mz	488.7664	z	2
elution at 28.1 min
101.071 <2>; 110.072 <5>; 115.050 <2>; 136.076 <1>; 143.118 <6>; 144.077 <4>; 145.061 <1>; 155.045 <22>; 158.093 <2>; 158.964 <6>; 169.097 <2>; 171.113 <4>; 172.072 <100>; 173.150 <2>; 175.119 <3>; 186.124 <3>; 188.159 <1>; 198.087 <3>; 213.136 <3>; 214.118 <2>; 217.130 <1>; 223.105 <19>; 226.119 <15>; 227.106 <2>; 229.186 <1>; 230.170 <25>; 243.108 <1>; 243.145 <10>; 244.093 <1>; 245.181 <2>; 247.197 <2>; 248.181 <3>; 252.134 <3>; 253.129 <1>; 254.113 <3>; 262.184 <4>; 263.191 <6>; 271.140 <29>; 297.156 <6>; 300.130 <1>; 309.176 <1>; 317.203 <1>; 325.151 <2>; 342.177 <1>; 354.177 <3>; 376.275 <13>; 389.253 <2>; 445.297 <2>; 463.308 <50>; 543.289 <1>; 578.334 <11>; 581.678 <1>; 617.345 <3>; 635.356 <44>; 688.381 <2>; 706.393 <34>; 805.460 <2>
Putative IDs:
1) GNVAGDSK(+229.16), 99%
Modifications: a TMT 6/10/11-plex tag on K8
Share of listed intensity explained: 78%
Neutral mass: 975.518 Da
Stretches of unproven order: G1-N2
Ion assignments:
172.07,b2
463.31,y2
635.36,y4
706.39,y5
271.14,b3
230.17,whole tag
155.05,b2-NH3
376.28,y1
578.33,y3
243.15,a3
143.12,internal-VA-CO
171.11,internal-VA
144.08,a2
186.12,internal-NV-CO
617.35,y4-H2O
254.11,b3-NH3
325.15,b4-NH3
214.12,internal-NV
445.30,y2-H2O
688.38,y5-H2O
805.46,y6
244.09,internal-AGD
309.18,y4-H2O^2+
342.18,b4
253.13,b3-H2O

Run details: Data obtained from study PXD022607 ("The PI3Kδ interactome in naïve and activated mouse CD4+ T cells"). Derived from Mus musculus. Experimental condition: material: CD4+ T cell blasts; extract: streptavidin affinity purification; mixed: p110δ-AviTag vs control pull-down, unstimulated vs TCR-stimulated. Digestion: trypsin. Which instrument and fragmentation? Q Exactive Plus and HCD.